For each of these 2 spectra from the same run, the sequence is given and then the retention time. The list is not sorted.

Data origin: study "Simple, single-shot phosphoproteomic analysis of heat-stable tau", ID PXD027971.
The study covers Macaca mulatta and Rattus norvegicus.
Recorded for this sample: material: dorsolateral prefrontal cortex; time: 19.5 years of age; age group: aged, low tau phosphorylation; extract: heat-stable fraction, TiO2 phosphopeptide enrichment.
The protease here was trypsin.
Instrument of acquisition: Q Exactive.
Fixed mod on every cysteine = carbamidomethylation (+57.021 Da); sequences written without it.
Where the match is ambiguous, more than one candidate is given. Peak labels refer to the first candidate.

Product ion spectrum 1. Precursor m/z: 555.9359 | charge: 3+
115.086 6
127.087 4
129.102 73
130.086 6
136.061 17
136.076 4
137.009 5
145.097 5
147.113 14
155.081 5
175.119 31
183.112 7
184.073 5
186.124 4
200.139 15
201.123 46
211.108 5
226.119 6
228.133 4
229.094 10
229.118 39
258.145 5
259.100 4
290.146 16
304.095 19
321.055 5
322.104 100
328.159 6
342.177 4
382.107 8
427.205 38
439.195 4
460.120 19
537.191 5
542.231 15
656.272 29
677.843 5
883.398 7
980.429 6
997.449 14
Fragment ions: a2 at 201.123 | b2 at 229.118 | y3 at 427.205 | y1 at 175.119 | y5 at 656.272 | y2 at 290.146 | y4 at 542.231 | y8 at 997.449 | y7 at 883.398 | y8-NH3 at 980.429 | internal VNN at 328.159 | b2-H2O at 211.108 | internal NNL at 342.177
Call: VEVNNLNNLNN[Deamidated]HDR
Chance of being right: 0.98
Eluted at 61.3 min

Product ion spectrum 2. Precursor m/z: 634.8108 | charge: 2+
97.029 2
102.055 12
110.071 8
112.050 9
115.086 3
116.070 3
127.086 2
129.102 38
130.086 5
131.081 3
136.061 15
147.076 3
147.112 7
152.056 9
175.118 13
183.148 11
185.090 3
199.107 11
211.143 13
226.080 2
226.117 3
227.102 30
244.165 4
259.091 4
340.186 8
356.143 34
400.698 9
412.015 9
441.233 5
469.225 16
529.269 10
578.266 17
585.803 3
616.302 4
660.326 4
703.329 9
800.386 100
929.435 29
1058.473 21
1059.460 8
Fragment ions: y7 at 800.386 | internal PEE at 356.143 | internal PE at 227.102 | y8 at 929.435 | y9 at 1058.473 | y10²⁺ at 578.266 | b4 at 469.225 | y1 at 175.118 | b2 at 211.143 | imm. E at 102.055 | a2 at 183.148 | internal PE-CO at 199.107 | y4 at 529.269 | y6 at 703.329 | y7²⁺ at 400.698 | b3 at 340.186 | a4 at 441.233 | y5 at 616.302 | internal EE at 259.091 | internal PQ at 226.117 | internal PS at 185.090
Call: LPEEPSSPQER
Chance of being right: 0.99
Eluted at 47.0 min